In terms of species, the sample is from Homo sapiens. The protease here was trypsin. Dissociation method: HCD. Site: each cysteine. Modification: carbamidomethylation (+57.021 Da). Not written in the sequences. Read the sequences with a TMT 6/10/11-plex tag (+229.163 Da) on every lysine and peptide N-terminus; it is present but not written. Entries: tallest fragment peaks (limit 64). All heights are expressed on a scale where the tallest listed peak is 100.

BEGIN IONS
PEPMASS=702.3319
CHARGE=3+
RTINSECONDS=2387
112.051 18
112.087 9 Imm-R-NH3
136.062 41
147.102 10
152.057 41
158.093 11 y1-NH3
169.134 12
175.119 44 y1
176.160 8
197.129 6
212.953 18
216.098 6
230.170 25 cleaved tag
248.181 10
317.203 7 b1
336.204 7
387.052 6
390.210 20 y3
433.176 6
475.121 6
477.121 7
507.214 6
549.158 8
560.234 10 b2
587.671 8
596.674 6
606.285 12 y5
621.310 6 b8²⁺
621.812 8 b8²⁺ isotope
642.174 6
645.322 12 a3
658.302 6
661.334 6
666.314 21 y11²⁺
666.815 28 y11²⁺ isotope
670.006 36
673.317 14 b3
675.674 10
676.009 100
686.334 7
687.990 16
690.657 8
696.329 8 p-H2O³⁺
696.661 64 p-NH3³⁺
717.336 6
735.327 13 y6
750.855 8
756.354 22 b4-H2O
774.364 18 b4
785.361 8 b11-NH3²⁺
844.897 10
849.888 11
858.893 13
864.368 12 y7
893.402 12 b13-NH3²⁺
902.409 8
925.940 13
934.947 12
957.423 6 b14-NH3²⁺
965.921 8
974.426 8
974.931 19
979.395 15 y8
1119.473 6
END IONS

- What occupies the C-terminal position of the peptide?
  Arginine, symbol R.

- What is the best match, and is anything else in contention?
  SY(ph)LTPVRDEESESQR
Reliability: near certain, 99%